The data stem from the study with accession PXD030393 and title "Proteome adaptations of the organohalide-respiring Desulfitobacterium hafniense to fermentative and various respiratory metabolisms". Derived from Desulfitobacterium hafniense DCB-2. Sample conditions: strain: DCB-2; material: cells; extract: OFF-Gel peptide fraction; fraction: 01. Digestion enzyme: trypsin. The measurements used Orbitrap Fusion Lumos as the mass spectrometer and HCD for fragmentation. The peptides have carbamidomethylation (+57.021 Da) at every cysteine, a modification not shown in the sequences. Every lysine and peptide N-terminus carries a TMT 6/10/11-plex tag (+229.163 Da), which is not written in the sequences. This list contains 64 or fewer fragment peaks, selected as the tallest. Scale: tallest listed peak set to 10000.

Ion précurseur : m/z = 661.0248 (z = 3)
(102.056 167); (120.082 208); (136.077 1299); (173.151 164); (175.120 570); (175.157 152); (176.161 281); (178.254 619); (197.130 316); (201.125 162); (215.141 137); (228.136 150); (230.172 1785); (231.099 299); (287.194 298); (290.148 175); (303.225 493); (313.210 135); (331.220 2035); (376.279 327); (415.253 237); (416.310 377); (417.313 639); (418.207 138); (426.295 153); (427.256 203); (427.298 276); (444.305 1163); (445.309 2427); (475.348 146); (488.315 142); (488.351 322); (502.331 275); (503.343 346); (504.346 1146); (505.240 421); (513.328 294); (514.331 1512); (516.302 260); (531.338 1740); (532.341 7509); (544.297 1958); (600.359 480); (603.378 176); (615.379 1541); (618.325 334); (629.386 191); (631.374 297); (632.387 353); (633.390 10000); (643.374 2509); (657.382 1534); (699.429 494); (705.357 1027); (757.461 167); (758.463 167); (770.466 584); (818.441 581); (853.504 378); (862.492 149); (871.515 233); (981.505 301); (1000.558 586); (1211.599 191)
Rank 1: ANEIITEYLSLSQDR
Est. probability: 0.99
Mods: only the fixed ones; Theoretical neutral mass: 1980.0367 Da; Error: +8.0 ppm; Share of listed intensity explained: 24%; Backbone bonds with an ion: 13 of 14; Taxon: Desulfitobacterium hafniense; Observed mass: 1980.053 Da
Explained peaks: 102.056 = E immonium | 136.077 = Y immonium | 175.120 = y(1) | 230.172 = cleaved tag | 290.148 = y(2) | 415.253 = b(2) | 418.207 = y(3) | 505.240 = y(4) | 516.302 = a(3) | 544.297 = b(3) | 618.325 = y(5) | 629.386 = a(4) | 657.382 = b(4) | 705.357 = y(6) | 770.466 = b(5) | 818.441 = y(7) | 853.504 = b(6)-H2O | 871.515 = b(6) | 981.505 = y(8) | 1000.558 = b(7) | 1211.599 = y(10)